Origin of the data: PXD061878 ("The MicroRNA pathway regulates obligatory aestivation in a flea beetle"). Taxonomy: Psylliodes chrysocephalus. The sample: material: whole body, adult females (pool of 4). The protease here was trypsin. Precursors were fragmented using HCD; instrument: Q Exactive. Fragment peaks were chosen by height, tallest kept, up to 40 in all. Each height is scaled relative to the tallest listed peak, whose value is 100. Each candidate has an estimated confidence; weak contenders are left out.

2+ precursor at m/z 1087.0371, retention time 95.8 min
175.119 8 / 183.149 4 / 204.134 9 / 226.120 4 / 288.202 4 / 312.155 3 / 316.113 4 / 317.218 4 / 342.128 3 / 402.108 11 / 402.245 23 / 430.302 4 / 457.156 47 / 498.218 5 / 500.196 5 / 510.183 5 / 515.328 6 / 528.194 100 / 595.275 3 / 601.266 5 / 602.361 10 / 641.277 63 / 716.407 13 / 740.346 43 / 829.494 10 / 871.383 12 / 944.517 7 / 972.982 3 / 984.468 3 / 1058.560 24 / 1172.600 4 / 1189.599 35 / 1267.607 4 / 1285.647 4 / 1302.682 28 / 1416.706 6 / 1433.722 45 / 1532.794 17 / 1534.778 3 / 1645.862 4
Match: (pyro)-QTEDALVMLMNDINSINLR [99%]
Elemental formula: C91H153N25O32S2 | Monoisotopic mass: 2172.0555 Da | Precursor error: +1.9 ppm | Cleavages seen: 16 of 18 | From protein: Tudor domain-containing protein (PSYICH_LOCUS5422, A0A9P0CR83) | Location: 260-278 | Species: Psylliodes chrysocephalus | Neutral mass: 2172.060 Da | Order not shown by the fragments: Q1-E3
Peak identities: {"175.119": "y1", "288.202": "y2", "402.245": "y3", "515.328": "y4", "602.361": "y5", "716.407": "y6", "829.494": "y7", "944.517": "y8", "1058.560": "y9", "1189.599": "y10", "1302.682": "y11", "1433.722": "y12", "1532.794": "y13", "1645.862": "y14", "342.128": "b3", "457.156": "b4", "528.194": "b5", "641.277": "b6", "740.346": "b7", "871.383": "b8", "984.468": "b9", "1285.647": "y11-NH3", "1416.706": "y12-NH3", "510.183": "b5-H2O", "500.196": "a5", "316.113": "EDA internal"}